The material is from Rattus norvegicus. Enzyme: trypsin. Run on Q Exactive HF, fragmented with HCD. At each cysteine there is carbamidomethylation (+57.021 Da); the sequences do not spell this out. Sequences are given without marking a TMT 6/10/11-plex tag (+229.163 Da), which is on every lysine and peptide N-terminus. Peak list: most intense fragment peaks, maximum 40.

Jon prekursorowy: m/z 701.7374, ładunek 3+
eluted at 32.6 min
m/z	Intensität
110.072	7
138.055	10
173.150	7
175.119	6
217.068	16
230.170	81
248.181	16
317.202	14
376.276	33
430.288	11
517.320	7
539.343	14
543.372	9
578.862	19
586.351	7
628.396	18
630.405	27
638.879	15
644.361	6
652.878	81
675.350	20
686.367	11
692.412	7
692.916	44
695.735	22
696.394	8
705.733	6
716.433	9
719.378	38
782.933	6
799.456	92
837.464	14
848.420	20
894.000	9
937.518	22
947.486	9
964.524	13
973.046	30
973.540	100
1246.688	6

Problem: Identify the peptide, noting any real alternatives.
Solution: SISSDEVKPYYK
Match probability: 0.99

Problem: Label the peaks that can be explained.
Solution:
- 376.276: y1
- 539.343: y2
- 799.456: y4
- 578.862: y5++
- 628.396: y6++
- 692.916: y7++
- 837.464: y10++
- 894.000: y11++
- 317.202: b1
- 430.288: b2
- 517.320: b3
- 719.378: b5
- 848.420: b6
- 947.486: b7
- 652.878: b8++
- 782.933: b10++
- 644.361: b8-NH3++
- 695.735: precursor-H2O+++
- 230.170: cleaved tag

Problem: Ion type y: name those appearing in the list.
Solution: y1, y2, y4, y5, y6, y7, y10 and y11.

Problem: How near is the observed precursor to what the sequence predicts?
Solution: Theoretical m/z = 701.7362, thus error = +1.7 ppm.

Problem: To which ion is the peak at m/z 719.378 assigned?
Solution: The peak at m/z 719.378 is b5: the first 5 residues (SISSD), charge 1+.